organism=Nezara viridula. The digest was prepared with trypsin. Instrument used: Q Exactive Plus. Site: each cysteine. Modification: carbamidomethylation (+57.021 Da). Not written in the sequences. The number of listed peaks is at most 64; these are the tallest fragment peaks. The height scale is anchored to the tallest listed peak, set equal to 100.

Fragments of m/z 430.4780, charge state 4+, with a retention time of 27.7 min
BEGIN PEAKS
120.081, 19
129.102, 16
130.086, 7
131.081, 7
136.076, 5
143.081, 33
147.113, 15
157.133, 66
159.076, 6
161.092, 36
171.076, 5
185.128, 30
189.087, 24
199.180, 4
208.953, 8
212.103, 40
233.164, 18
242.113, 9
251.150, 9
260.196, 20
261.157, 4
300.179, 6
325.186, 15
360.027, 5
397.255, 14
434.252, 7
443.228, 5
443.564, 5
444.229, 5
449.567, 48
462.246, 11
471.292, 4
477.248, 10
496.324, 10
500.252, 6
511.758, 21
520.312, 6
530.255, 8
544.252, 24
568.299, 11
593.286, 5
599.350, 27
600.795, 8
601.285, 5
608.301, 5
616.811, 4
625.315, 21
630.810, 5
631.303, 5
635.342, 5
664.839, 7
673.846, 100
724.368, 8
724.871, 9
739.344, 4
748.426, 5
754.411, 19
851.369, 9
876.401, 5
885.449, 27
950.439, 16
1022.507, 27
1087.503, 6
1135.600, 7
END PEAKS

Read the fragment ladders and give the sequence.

For the precursor at m/z 430.4780 in charge state 4+, the neutral mass is 1717.883 Da.

y-ion series, C-terminus onward, starting at 19.018 (water plus a proton):
y1 147.113: +128.095 = K
y2 260.196: +113.083 = L/I
y3 397.255: +137.059 = H
y4 496.324: +99.069 = V
y6 754.411: +258.087 = maybe E + E
y7 885.449: +131.038 = M
y8 1022.507: +137.058 = H
y9 1135.600: +113.093 = L/I
Last y ion to MH+: 583.29 = a gap, left open

Reading, N- to C-terminus: [gap 583.29]LHM[gap 258.087]VHLK (unresolved stretches are given as masses). Read L as L or I.

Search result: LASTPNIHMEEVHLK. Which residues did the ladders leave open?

583.29 = LASTPN (calculated 583.297)
258.087 = EE (calculated 258.085)
Whole peptide: calculated 1717.882 Da, measured 1717.883.

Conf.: 0.99
Explained peaks: 129.102: y1-H2O, 130.086: y1-NH3, 131.081: int(AS-CO), 147.113: y1, 157.133: a2, 159.076: int(AS), 161.092: int(ST-CO), 171.076: int(ST-H2O), 185.128: b2, 189.087: int(ST), 212.103: int(PN), 251.150: int(IH), 260.196: y2, 325.186: int(PNI), 397.255: y3, 443.228: y7²⁺, 449.567: y11³⁺, 462.246: int(PNIH), 496.324: y4, 511.758: y8²⁺, 568.299: y9²⁺, 593.286: int(PNIHM), 616.811: y10-NH3²⁺, 625.315: y10²⁺, 664.839: y11-H2O²⁺, 673.846: y11²⁺, 724.368: y12²⁺, 724.871: y12²⁺ M+1, 754.411: y6, 885.449: y7, 1022.507: y8, 1135.600: y9